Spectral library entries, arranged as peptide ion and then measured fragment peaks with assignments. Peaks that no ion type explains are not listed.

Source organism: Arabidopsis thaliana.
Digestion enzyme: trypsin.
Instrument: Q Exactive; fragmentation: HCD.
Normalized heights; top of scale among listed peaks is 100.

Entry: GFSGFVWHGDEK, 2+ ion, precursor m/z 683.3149
[102.0552, 4] "immonium E"
[110.0715, 8] "immonium H"
[120.0809, 55] "immonium F"
[129.1023, 27] "y1-H2O"
[130.0863, 9] "y1-NH3"
[147.1127, 18] "y1"
[177.1021, 100] "a2"
[205.0970, 43] "b2"
[258.1444, 28] "y2-H2O"
[274.1194, 9] "b3-H2O"
[276.1550, 32] "y2"
[292.1290, 23] "b3"
[310.1133, 6] "internal HGD"
[324.1442, 5] "internal WH"
[331.1397, 10] "b4-H2O"
[349.1498, 6] "b4"
[448.2036, 33] "y4"
[509.2446, 5] "y8++"
[537.7527, 10] "y9++"
[567.2543, 5] "y5-H2O"
[577.2772, 6] "b6-H2O"
[581.2686, 23] "y10++"
[585.2613, 44] "y5"
[674.3094, 4] "p-H2O++"
[753.3304, 4] "y6-H2O"
[754.3204, 4] "y6-NH3"
[771.3412, 58] "y6"
[870.4085, 39] "y7"
[918.4274, 6] "b8"
[1017.4788, 15] "y8"
[1074.4979, 24] "y9"
[1090.4697, 11] "b10"
[1143.5184, 4] "y10-H2O"
[1161.5310, 39] "y10"
Confidence in the match: 0.99